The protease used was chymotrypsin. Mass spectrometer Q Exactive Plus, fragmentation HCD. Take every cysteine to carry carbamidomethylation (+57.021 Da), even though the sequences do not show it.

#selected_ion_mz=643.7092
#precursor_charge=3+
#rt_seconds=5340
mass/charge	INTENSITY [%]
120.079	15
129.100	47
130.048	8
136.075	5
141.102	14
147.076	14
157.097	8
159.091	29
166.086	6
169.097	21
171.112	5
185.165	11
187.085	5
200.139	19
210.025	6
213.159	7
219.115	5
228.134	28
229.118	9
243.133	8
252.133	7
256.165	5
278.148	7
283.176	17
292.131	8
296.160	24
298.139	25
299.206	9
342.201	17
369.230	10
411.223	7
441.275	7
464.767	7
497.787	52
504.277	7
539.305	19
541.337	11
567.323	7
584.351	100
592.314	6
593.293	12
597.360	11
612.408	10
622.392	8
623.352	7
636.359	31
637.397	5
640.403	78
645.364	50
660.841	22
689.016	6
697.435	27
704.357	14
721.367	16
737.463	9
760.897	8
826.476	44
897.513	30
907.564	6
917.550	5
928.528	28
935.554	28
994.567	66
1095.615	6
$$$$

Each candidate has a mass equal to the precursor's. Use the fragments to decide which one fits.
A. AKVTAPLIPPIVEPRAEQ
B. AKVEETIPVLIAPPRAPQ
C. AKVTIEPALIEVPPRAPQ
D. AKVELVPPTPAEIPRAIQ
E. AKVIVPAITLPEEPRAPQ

It is D, AKVELVPPTPAEIPRAIQ. Matching the b and y ions to the spectrum gives 4 for A, 4 for B, 3 for C, 15 for D and 3 for E.

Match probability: 0.99
Ions assigned:
y1-17 130.048
b3-18^2 141.102
y1 147.076
int PA 169.097
int LV-28 185.165
b2 200.139
int LV 213.159
int VE 229.118
y2-17 243.133
int PPT-18 278.148
int PPT 296.160
int PAE 298.139
b3 299.206
int VEL 342.201
b7^2 369.230
b4-17 411.223
y9^2 497.787
y10-18^2 539.305
b5 541.337
y5-17 567.323
y5 584.351
int PPTPAE 593.293
a6 612.408
b6-18 622.392
y12-18^2 636.359
b6 640.403
y12^2 645.364
y6 697.435
y7 826.476
y8 897.513
a9 907.564
b9-18 917.550
b9 935.554
y9 994.567
y10 1095.615